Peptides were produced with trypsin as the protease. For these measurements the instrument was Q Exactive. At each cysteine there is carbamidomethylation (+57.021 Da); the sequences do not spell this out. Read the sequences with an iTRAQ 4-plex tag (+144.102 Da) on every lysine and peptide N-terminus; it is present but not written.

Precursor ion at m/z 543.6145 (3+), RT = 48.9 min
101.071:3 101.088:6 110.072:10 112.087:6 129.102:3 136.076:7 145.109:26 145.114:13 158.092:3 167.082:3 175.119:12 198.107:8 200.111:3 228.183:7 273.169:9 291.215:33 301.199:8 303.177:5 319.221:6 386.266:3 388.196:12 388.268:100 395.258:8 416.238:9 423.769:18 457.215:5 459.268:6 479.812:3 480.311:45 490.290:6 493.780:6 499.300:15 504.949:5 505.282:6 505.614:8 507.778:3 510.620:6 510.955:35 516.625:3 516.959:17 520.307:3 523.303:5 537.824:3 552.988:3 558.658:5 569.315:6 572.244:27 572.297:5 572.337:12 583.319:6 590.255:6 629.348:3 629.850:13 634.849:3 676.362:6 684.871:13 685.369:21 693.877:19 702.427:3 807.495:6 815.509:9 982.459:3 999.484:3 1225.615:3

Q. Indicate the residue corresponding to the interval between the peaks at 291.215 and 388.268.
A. Here the gap is 97.053, a match for proline (P) with its residue mass of 97.053.

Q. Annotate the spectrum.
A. 101.07 [immonium Q], 145.11 [intact tag], 273.17 [b1+], 291.22 [y1+], 388.20 [b2+], 388.27 [y2+], 395.26 [y4++], 423.77 [y5++], 457.22 [b3-H3PO4+], 459.27 [internal GKE], 480.31 [y6++], 499.30 [y3-H2O+], 507.78 [b7-H3PO4++], 510.96 [parent-H3PO4+++], 537.82 [y7++], 572.24 [b4-H3PO4+], 572.30 [b8-H3PO4++], 572.34 [y8-H3PO4++], 629.85 [y9-H3PO4++]

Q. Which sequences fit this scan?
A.
1. QDS(ph)DLGKEPK (prob. 0.99)

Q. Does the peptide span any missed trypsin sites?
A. The count is 1, after K7.

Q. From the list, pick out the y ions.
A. y1, y2, y4, y5, y6 and y7.